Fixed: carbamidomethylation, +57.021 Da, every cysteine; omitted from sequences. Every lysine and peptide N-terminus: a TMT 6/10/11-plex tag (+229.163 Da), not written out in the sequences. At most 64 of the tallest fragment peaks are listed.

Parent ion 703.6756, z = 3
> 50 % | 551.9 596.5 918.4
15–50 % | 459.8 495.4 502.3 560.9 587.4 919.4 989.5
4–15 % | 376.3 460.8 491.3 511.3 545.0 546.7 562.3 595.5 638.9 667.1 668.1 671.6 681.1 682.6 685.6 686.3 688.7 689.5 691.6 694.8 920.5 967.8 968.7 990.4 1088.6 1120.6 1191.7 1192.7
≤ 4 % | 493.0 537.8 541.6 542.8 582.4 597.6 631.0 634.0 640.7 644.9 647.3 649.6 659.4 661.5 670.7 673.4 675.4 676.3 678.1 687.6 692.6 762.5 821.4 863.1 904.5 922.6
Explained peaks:
- 459.8: y7++
- 495.4: y8++
- 511.3: b7++
- 551.9: b8-H2O++
- 560.9: b8++
- 562.3: b2-H2O+
- 587.4: b9-H2O++
- 596.5: b9++
- 673.4: y12++
- 918.4: y7+
- 919.4: y7+ isotope
- 989.5: y8+
- 990.4: y8+ isotope
- 1088.6: y9+
- 1120.6: b8+
- 1191.7: b9+
- 1192.7: b9+ isotope
Peptide: CW[Trp->Kynurenin]SPGVTVAPEM[Oxidation]CPIR (0.55); CW[Trp->Kynurenin]SPGVTVAP[Oxidation]EMCPIR (0.30)
The doubt is over which residue is modified.
Protein: Fibrillin-1 (Fbn1, Q61554)
Organism: Mus musculus
Observed mass: 2108.005 Da

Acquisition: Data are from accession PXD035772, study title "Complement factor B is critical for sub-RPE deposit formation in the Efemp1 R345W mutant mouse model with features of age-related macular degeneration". The biological source of the sample is Mus musculus. Proteins were proteolysed with trypsin. Peptides were fragmented with CID and the spectra were recorded on Orbitrap Fusion Lumos. Expect fragment mass errors of up to 0.5 m/z.